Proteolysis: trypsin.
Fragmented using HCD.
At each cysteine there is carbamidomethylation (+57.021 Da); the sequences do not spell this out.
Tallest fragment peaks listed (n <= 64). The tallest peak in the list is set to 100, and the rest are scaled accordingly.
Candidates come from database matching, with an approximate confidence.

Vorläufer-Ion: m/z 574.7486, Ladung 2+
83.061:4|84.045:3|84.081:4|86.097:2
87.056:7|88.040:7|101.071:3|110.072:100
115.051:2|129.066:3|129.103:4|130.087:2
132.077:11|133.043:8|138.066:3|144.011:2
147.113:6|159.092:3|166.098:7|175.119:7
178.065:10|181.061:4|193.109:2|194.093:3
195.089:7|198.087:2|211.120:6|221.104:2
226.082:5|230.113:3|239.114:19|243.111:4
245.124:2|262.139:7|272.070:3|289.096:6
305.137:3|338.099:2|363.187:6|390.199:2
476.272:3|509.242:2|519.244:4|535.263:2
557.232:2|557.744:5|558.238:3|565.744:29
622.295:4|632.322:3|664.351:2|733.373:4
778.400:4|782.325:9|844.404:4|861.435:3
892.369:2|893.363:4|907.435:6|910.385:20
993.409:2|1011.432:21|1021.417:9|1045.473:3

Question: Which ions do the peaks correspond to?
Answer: y1 (175.119), y4 (535.263), y5 (622.295), y6 (782.325), y7 (910.385), y8 (1011.432), b2 (239.114), y2-NH3 (245.124), y7-H2O (892.369), y7-NH3 (893.363), b2-H2O (221.104), a2 (211.120), precursor-H2O(2+) (565.744), int. TQ (230.113), int. QC (289.096), Imm-Q-NH3 (84.045), Imm-Q (101.071), Imm-H (110.072), Imm-C(cam) (133.043), Imm-W (159.092)

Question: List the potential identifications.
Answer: HTQCSSWSR - secure

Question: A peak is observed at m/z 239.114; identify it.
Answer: Ion b2 is the peak at m/z 239.114: the first 2 residues (HT), charge 1+.

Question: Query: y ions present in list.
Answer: y1, y4, y5, y6, y7 and y8.

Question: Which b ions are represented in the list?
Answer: b2.

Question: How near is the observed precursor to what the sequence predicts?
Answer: By calculation the m/z is 574.7487, which means an error of -0.2 ppm.